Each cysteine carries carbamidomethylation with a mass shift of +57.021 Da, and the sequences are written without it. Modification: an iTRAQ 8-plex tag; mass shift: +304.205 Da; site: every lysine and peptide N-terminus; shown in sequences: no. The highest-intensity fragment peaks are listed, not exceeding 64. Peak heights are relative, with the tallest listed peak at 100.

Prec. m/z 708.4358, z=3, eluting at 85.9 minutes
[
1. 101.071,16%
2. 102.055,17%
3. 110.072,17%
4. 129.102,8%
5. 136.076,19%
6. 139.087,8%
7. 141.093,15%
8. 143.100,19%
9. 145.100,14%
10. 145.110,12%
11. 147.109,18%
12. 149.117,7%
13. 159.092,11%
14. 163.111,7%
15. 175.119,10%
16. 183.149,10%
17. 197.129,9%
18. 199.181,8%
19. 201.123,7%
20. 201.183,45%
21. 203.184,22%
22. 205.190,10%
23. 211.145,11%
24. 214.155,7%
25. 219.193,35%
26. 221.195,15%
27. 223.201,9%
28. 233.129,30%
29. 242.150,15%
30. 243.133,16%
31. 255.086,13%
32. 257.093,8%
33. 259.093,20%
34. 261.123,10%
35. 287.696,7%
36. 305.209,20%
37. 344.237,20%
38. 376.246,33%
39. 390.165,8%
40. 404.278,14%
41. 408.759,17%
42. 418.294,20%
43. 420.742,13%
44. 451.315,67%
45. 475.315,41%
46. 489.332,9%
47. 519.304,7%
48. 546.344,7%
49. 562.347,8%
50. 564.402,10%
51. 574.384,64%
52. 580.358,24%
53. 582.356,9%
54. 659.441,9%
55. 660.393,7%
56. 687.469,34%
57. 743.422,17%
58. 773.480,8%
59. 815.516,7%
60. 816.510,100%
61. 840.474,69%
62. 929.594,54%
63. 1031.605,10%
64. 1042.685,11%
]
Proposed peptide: AVVLELLQIPYEK
Confidence in the match: 99%
Mass error: -0.3 ppm
Share of listed intensity explained: 59%
Bonds covered: 11 of 12
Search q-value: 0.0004
From protein: Inositol 1,4,5-trisphosphate-gated calcium channel ITPR1 (ITPR1, Q14643)
Protein positions: 1222-1234
Measured neutral mass: 2122.286 Da
Specificity: one end was not made by the enzyme
Order not shown by the fragments: Q8-I9
Fragment assignments: y1 451.315 | y2 580.358 | y3 743.422 | y4 840.474 | y4^2+ 420.742 | b1 376.246 | b2 475.315 | b3 574.384 | b4 687.469 | b5 816.510 | b6 929.594 | b7 1042.685 | y2-18 562.347 | int. IP-28 183.149 | int. IP 211.145 | int. LQ-28 214.155 | int. PY-28 233.129 | int. LQ 242.150 | int. LE 243.133 | int. PY 261.123 | int. PYE 390.165 | imm. Q 101.071 | imm. E 102.055 | imm. Y 136.076 | whole tag 305.209

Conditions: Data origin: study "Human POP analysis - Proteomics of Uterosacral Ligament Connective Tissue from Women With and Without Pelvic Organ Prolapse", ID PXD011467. The specimen is from Homo sapiens. Conditions of this sample: material: uterosacral ligament connective tissue. Protein digestion was performed with trypsin. These spectra were measured on Q Exactive.